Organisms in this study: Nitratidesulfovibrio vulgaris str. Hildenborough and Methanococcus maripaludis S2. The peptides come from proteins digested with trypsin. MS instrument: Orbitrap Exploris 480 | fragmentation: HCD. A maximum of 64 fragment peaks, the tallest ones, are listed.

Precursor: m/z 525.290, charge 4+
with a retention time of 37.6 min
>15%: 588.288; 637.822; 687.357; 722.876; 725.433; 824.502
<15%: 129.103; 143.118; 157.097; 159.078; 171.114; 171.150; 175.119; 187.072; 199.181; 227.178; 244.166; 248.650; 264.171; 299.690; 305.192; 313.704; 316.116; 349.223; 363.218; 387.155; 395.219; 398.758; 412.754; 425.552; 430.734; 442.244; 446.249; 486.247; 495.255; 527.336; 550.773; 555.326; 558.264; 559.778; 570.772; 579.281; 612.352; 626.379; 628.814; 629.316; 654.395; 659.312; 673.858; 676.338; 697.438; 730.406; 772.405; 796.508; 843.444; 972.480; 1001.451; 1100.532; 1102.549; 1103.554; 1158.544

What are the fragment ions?
175.119 y1+ +R; 446.249 y3+ +RD; 676.338 y5+ +TE; 395.219 y6++ +L; 430.734 y7++ +A; 495.255 y8++ +E; 559.778 y9++ +E; 588.288 y10++ +G; 637.822 y11++ +V; 425.552 y11+++; 687.357 y12++ +V; 722.876 y13++ +A; 772.405 y14++ +V; 171.114 b2+ +GL; 442.244 b4+ +RD; 555.326 b5+ +L; 654.395 b6+ +V; 725.433 b7+ +A; 363.218 b7++; 824.502 b8+ +V; 412.754 b8++; 558.264 y4-NH3+; 659.312 y5-NH3+; 972.480 y8-NH3+; 486.247 y8-H2O++; 1100.532 y9-H2O+; 550.773 y9-H2O++; 1158.544 y10-NH3+; 579.281 y10-H2O++; 628.814 y11-H2O++; 143.118 a2+; 697.438 a7+; 796.508 a8+; 129.103 VG-CO internal; 157.097 VG internal; 159.078 GE-CO internal; 187.072 GE internal; 316.116 GEE internal; 387.155 GEEA internal; 629.316 y11-H2O++ isotope

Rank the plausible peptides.
GLRDLVAVVGEEALTERDR
Est. probability: 0.99

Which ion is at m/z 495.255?
m/z 495.255 = y8++; the last 8 residues (EALTERDR), charge 2+.